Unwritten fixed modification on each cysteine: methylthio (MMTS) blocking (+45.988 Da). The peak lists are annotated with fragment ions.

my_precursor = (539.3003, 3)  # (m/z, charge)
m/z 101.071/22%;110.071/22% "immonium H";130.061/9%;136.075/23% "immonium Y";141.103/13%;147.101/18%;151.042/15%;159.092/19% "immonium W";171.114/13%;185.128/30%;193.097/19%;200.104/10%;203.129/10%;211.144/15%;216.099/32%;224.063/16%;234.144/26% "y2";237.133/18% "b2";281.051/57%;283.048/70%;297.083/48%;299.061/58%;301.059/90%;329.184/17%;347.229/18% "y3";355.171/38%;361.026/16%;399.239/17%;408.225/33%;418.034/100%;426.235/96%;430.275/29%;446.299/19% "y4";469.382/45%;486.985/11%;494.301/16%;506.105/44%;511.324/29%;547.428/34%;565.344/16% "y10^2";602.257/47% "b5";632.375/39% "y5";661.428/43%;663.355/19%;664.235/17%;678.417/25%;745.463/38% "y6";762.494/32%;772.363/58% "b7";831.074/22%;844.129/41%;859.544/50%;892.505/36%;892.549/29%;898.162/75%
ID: HVSYDLGVLWVISK
How sure: 99%
Mods: none | Formula: C77H118N18O20 | Calculated monoisotopic mass: 1614.8770 Da | Intensity explained: 19% | Cleavages seen: 9 of 13 | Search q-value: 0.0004 | Residues the ladder does not order: H1-V2, S3-Y4, L6-G7, S13-K14

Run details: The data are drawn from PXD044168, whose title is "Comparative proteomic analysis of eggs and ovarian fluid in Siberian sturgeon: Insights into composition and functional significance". Species of origin: Acipenser baerii. The digest was prepared with trypsin. These spectra were measured on Orbitrap Exploris 480.